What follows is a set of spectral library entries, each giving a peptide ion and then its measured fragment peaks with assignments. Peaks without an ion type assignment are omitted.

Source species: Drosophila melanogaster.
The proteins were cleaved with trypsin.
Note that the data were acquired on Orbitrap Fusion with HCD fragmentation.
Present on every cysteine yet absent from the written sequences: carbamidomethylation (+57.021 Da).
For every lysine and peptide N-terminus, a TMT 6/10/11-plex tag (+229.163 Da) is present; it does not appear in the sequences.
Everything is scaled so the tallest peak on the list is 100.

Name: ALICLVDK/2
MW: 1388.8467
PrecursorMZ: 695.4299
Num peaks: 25
133.043 6 imm. C(cam)
230.169 100 whole tag
246.126 6 int. IC-CO
273.211 31 a1
274.121 8 int. IC
301.206 65 b1
373.189 3 int. CLV
376.275 80 y1
386.296 22 a2
387.205 7 int. LIC
414.291 77 b2
488.217 3 int. CLVD
491.303 23 y2
499.380 7 a3
527.375 32 b3
590.370 19 y3
659.412 11 a4
687.405 46 b4
703.454 21 y4
800.490 30 b5
863.486 32 y5
899.559 16 b6
976.570 17 y6
1014.584 21 b7
1089.658 15 y7
Match probability: 99%

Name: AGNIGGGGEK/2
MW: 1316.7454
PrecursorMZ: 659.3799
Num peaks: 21
230.170 100 whole tag
273.212 10 a1
301.207 12 b1
358.228 6 b2
376.275 36 y1
444.276 8 a3
472.272 31 b3
557.360 16 a4
562.339 5 y3
585.356 11 b4
619.360 6 y4
642.378 5 b5
650.866 9 parent-NH3++
676.382 9 y5
699.398 5 b6
733.404 34 y6
756.420 5 b7
813.441 3 b8
829.460 11 y7-NH3
846.489 9 y7
1017.553 9 y9
Match probability: 99%

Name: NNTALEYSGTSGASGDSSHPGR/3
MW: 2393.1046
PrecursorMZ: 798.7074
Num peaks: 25
110.071 23 imm. H
136.075 58 imm. Y
175.118 9 y1
230.170 7 whole tag
232.140 7 y2
243.134 8 int. LE
312.166 11 y3-NH3
329.193 51 y3
458.255 10 b2
541.291 9 b3-H2O
559.304 18 b3
630.340 77 b4
640.312 33 y6
743.423 55 b5
755.343 8 y7
812.361 15 y8
844.472 9 a6
872.466 100 b6
899.396 28 y9
970.435 7 y10
1027.454 28 y11
1035.528 20 b7
1114.491 29 y12
1272.556 22 y14
1359.586 13 y15
Match probability: 99%

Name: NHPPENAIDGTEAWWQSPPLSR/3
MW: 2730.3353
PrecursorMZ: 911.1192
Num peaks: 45
110.071 9 imm. H
159.091 49 imm. W
175.119 18 y1
195.113 7 int. PP
230.170 15 whole tag
262.151 6 y2
316.218 6 a1
324.155 6 int. PPE
341.145 9 int. PEN
344.212 37 b1
395.228 6 int. SPPL
402.713 12 b5++
410.203 5 int. QSPP
412.182 5 int. PENA
438.198 14 int. PPEN
453.277 38 a2
459.735 41 b6++
472.288 9 y4
481.272 100 b2
495.253 50 b7++
509.235 18 int. PPENA
551.796 7 b8++
552.316 14 y5-NH3
569.340 44 y5
578.325 6 b3
609.309 13 b9++
609.810 16 b9++ 13C
622.318 6 int. PPENAI
656.372 35 y6
679.339 8 b11-H2O++
679.840 11 b11-H2O++ 13C
743.861 5 b12-H2O++
744.361 6 b12-H2O++ 13C
752.866 5 b12++
753.367 9 b12++ 13C
767.405 8 y7-NH3
784.430 23 y7
804.420 6 b5
918.462 9 b6
970.509 27 y8
989.500 7 b7
1156.588 10 y9
1227.625 9 y10
1228.627 10 y10 13C
1357.671 6 b11-H2O
Match probability: 99%

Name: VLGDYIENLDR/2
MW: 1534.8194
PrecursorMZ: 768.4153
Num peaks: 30
112.087 6 imm. R-NH3
136.075 26 imm. Y
158.092 10 y1-NH3
175.119 94 y1
200.139 4 int. NL-CO
228.134 4 int. NL
229.118 4 int. LD
230.169 100 whole tag
243.133 5 int. IE
244.092 7 int. EN
273.119 11 y2-NH3
286.138 8 int. LGD
290.145 9 y2
301.243 31 a1
329.238 40 b1
442.323 15 b2
499.344 5 b3
500.245 10 y4-NH3
517.272 21 y4
614.371 54 b4
646.313 6 y5
749.436 7 a5
759.400 5 y6
777.434 45 b5
890.518 16 b6
922.461 44 y7
1019.560 15 b7
1094.509 22 y9
1133.598 9 b8
1207.594 33 y10
Match probability: 99%

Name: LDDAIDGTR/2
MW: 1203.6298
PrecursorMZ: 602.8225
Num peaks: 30
112.087 6 imm. R-NH3
158.092 21 y1-NH3
159.076 8 int. GT
175.119 43 y1
229.118 2 int. ID
230.169 49 whole tag
259.140 6 y2-NH3
274.102 8 int. DGT
276.165 3 y2
302.098 5 int. DDA
315.177 3 y3-H2O
315.259 9 a1
316.161 8 y3-NH3
333.187 100 y3
343.253 10 b1
431.188 6 y4-NH3
448.214 3 y4
458.280 16 b2
561.298 3 y5
573.307 51 b3
593.815 2 parent-H2O++
616.350 3 a4
632.335 37 y6
644.344 40 b4
729.433 6 a5
747.362 17 y7
757.428 12 b5
862.388 10 y8
872.455 33 b6
929.476 8 b7
Match probability: 99%